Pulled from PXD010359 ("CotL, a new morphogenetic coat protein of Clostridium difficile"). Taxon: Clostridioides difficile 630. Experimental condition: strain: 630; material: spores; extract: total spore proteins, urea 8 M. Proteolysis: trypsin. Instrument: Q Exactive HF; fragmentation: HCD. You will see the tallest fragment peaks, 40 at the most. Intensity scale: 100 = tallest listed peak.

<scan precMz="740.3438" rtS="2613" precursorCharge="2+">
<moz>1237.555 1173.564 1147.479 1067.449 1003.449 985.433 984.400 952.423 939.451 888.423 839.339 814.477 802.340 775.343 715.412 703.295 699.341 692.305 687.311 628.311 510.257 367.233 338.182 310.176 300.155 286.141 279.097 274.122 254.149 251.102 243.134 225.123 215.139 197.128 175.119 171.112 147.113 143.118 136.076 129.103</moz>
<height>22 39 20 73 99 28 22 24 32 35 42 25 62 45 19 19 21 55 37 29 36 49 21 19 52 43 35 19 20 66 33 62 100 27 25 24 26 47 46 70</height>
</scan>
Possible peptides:
1) ELGIDLM[Oxidation]SM[Oxidation]SSHK, firm
Molecular formula: C60H102N16O23S2
Theoretical neutral mass: 1478.6745 Da
Mass error: -1.0 ppm
Explained intensity: 55%
Bond coverage: 7 of 12
From protein: Cysteine desulfurase IscS (iscS2, Q18BE4)
Residues: 193-205
Observed mass: 1478.673 Da
Residues whose order the peaks leave open: E1-L2, S8-H12
Fragment ions: 129.103 is y1-H2O, 147.113 is y1, 215.139 is a2, 225.123 is b2-H2O, 243.134 is b2, 286.141 is internal-GID, 300.155 is b3, 510.257 is b5-H2O, 692.305 is y6, 775.343 is y7-CH4SO, 839.339 is y7, 888.423 is y8-CH4SO, 952.423 is y8, 1003.449 is y9-CH4SO, 1067.449 is y9, 1173.564 is y11-CH4SO, 1237.555 is y11